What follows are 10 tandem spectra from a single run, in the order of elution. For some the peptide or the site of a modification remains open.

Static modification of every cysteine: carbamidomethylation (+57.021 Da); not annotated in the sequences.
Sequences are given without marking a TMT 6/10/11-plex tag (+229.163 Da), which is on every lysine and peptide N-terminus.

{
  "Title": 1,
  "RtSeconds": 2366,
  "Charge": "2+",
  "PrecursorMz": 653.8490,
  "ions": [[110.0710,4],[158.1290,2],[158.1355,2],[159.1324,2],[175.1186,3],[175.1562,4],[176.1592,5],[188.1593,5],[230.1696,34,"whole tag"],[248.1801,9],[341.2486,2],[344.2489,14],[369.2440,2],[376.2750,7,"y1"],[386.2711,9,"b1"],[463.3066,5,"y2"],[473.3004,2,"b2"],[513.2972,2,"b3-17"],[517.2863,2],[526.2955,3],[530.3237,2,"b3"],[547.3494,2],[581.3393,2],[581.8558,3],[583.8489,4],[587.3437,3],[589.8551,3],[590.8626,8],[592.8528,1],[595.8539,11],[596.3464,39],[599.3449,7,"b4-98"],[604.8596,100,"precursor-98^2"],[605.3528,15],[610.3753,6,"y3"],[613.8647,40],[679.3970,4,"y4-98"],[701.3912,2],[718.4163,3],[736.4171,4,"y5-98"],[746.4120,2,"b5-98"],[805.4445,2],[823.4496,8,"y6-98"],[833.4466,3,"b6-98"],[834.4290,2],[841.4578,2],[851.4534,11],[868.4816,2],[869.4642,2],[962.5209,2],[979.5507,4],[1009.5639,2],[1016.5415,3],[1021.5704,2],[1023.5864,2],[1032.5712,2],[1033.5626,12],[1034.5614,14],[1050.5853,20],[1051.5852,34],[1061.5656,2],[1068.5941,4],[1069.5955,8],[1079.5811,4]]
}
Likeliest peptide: RSGS(ph)FSK (near certain, 99%)

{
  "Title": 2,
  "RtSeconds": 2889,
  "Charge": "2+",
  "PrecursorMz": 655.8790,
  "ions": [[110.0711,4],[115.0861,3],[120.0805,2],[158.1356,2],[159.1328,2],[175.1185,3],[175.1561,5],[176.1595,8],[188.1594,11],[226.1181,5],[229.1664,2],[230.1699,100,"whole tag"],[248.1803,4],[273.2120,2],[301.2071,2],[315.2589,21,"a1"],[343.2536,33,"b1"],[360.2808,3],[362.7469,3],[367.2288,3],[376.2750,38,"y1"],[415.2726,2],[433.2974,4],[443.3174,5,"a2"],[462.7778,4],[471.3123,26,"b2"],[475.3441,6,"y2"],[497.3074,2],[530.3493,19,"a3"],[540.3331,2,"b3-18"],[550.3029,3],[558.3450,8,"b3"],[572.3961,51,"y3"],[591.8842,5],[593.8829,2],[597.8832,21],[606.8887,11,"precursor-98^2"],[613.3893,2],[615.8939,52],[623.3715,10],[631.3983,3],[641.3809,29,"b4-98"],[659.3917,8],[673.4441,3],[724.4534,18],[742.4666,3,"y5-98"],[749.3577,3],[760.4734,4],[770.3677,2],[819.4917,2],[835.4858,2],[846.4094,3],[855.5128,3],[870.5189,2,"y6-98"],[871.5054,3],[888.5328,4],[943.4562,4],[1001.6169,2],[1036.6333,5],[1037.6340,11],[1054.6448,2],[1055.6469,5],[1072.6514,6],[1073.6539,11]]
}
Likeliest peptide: IQST(ph)PVK (likely, 80%); IQS(ph)TPVK (long shot, 15%)

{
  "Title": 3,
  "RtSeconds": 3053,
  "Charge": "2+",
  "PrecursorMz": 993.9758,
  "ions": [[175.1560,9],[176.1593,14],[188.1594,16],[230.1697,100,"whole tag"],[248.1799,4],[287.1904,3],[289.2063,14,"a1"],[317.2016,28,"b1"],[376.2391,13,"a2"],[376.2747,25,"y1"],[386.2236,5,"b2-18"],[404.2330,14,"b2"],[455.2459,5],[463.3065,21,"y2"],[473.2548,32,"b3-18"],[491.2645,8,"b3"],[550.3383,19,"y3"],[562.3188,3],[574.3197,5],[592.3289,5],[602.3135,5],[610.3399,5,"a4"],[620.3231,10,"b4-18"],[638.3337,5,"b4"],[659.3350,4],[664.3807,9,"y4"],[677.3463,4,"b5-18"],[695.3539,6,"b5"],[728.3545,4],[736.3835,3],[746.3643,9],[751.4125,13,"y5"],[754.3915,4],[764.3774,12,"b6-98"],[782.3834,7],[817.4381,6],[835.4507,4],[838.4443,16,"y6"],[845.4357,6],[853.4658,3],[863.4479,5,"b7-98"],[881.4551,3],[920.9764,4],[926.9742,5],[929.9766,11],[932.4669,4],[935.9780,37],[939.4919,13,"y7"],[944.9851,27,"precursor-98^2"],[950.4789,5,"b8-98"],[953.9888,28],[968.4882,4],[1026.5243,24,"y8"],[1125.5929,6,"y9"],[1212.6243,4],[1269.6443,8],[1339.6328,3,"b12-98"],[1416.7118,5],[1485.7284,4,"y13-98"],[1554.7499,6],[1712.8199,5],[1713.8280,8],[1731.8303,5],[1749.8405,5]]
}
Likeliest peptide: SSSFGS(ph)VSTSSNSSK (likely, 80%); SSS(ph)FGSVSTSSNSSK (long shot, 15%); SSSFGSVS(ph)TSSNSSK (long shot, 5%)

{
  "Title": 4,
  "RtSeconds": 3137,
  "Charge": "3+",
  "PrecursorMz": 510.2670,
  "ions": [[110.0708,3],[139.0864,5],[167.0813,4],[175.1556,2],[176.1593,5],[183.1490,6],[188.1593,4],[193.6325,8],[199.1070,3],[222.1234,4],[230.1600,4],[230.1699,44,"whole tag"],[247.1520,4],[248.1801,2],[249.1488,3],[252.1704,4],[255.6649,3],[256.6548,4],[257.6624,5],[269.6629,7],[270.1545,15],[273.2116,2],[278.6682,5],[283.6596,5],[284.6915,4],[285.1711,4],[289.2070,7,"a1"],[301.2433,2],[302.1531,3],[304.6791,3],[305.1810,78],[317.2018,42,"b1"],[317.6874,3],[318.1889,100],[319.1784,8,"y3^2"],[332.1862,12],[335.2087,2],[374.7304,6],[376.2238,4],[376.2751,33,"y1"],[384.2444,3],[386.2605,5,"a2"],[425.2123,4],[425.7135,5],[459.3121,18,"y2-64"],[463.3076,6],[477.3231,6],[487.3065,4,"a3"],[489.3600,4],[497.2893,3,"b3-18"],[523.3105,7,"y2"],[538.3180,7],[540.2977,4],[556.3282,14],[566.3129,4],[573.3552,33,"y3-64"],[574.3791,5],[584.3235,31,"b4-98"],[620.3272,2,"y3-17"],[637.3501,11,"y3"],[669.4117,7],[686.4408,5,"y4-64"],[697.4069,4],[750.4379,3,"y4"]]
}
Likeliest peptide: SPTS(ph)PLNM(ox)K (likely, 70%); SPT(ph)SPLNM(ox)K (long shot, 30%)

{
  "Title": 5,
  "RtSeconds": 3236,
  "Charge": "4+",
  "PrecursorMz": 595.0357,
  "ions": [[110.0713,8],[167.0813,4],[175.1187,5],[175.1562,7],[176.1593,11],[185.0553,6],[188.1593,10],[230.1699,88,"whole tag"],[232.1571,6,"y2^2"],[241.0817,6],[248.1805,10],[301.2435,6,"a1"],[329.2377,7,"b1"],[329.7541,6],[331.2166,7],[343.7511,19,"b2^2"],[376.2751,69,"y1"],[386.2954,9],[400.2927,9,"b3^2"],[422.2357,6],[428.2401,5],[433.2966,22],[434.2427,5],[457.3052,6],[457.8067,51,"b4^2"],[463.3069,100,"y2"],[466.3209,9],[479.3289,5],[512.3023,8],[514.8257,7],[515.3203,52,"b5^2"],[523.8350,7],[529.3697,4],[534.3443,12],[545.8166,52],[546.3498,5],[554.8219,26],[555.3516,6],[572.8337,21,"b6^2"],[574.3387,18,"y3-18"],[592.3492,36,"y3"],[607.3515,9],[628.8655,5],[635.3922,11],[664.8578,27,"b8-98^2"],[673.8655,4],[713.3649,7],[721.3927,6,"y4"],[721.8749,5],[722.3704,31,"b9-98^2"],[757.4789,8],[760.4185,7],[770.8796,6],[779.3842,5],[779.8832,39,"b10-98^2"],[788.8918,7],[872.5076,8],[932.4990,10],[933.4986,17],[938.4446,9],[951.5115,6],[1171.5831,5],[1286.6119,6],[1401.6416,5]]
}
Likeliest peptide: VKLDDDS(ph)DDDEESK (near certain, 99%)

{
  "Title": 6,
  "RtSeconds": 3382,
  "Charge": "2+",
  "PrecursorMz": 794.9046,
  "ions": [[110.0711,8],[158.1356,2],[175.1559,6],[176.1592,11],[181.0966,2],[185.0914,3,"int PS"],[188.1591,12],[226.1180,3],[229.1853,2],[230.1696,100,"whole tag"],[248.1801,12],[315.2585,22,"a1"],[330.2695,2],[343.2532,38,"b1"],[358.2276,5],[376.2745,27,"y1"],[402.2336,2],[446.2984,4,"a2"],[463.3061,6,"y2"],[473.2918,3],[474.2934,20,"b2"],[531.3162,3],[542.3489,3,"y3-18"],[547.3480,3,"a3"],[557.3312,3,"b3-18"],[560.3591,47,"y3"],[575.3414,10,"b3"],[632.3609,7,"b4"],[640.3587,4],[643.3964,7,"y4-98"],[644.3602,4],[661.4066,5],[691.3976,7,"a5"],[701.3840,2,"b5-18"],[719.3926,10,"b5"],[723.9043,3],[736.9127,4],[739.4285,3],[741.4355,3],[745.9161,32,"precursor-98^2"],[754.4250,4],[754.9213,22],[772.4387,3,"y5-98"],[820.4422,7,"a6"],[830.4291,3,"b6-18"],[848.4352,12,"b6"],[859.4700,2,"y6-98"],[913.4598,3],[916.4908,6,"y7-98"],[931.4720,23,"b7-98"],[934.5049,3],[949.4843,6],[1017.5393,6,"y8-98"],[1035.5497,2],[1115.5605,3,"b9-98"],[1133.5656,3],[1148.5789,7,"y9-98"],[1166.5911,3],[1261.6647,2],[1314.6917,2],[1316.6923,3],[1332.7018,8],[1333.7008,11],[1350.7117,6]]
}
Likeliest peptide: LMTGSET(ph)PSK (near certain, 99%)

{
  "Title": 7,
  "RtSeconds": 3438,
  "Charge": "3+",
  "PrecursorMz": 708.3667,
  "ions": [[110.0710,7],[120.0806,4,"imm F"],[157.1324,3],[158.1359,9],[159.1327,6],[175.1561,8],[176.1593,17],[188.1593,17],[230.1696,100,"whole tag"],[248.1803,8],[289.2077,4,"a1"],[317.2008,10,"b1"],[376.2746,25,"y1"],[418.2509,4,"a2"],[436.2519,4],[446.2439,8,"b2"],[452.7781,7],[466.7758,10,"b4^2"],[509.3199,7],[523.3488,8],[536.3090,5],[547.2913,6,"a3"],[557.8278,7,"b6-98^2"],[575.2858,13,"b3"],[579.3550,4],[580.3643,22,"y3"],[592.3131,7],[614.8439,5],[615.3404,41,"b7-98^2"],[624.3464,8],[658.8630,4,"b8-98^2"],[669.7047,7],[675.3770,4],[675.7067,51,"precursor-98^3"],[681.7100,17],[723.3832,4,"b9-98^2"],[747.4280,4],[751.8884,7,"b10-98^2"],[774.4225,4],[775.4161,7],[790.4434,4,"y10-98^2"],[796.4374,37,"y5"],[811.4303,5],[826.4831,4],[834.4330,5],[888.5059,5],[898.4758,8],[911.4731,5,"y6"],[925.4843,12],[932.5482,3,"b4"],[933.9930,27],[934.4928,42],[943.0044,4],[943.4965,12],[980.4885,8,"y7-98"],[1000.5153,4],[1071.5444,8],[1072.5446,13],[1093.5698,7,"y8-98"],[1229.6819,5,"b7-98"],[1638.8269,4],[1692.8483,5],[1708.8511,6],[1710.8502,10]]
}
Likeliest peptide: SEEKIS(ph)DSEGFK (near certain, 99%)

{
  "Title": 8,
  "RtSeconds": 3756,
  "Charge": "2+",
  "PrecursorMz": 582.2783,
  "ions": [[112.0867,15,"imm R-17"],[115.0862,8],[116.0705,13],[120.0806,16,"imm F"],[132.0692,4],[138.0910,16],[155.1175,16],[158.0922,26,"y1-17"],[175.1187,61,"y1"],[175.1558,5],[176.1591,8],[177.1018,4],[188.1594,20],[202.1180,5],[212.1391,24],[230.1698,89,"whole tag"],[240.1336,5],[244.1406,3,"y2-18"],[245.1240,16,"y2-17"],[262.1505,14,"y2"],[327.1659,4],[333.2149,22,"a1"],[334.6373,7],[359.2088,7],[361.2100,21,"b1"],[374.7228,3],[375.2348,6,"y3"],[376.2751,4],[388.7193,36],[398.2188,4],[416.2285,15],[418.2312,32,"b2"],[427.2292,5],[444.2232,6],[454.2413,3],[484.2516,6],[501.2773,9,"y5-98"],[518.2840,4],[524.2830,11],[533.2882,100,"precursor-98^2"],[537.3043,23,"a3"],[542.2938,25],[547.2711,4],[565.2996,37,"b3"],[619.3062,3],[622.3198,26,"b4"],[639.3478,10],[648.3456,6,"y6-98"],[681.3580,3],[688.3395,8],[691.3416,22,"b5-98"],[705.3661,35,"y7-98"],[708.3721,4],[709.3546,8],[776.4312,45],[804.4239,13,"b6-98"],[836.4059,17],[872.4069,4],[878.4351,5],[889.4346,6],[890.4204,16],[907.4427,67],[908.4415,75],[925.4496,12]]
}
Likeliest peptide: MGFGS(ph)ISR (near certain, 98%)

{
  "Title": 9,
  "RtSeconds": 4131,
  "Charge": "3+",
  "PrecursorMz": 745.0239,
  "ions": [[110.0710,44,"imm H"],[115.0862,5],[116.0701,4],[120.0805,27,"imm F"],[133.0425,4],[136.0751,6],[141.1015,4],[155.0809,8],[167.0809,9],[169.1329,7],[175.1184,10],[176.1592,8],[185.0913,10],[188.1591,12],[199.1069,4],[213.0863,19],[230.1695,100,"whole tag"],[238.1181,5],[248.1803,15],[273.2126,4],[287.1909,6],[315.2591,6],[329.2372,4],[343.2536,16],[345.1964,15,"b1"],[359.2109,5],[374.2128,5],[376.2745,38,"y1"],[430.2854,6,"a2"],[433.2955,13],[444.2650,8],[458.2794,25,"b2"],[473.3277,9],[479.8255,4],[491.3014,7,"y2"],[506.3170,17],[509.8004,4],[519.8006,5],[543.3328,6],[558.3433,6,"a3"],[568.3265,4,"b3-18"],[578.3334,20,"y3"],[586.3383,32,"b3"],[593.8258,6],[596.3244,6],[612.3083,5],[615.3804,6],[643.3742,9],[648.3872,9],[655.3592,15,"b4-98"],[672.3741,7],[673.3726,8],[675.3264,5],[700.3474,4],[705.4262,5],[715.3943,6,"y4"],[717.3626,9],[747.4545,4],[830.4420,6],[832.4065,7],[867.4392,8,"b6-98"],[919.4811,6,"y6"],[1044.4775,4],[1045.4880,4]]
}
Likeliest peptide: DLQS(ph)PDFTTGFHSDK (likely, 70%); DLQSPDFT(ph)TGFHSDK (long shot, 15%); DLQSPDFTT(ph)GFHSDK (long shot, 15%)

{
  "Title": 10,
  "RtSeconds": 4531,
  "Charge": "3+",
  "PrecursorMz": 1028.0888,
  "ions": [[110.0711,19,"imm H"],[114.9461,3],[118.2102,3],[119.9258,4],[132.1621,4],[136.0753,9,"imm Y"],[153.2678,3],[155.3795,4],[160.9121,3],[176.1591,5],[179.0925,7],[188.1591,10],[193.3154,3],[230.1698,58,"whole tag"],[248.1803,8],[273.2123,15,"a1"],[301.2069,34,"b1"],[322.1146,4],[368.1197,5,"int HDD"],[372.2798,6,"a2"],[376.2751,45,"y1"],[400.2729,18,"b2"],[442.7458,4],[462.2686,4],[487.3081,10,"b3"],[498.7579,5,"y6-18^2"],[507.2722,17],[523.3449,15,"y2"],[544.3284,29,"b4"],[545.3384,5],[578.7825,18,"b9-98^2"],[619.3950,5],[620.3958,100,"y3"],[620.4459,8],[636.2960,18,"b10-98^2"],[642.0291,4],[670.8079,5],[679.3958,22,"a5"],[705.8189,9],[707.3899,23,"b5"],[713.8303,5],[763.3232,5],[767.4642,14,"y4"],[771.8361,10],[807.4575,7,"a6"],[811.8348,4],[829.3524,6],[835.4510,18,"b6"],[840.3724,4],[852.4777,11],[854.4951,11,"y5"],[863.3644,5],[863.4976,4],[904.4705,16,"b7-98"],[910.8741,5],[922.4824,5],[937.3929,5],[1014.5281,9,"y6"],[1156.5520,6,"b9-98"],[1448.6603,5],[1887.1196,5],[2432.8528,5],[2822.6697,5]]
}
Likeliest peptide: AVSGYQS(ph)HDDSS(ph)DNSECSFPFK (toss-up, 45%); AVSGYQS(ph)HDDS(ph)SDNSECSFPFK (long shot, 30%); AVSGYQS(ph)HDDSSDNS(ph)ECSFPFK (long shot, 20%)

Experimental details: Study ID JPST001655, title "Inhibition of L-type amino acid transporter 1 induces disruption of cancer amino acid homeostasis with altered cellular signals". The origin of the sample is Homo sapiens. Peptides were generated by digestion with trypsin. Mass spectrometer: Q Exactive.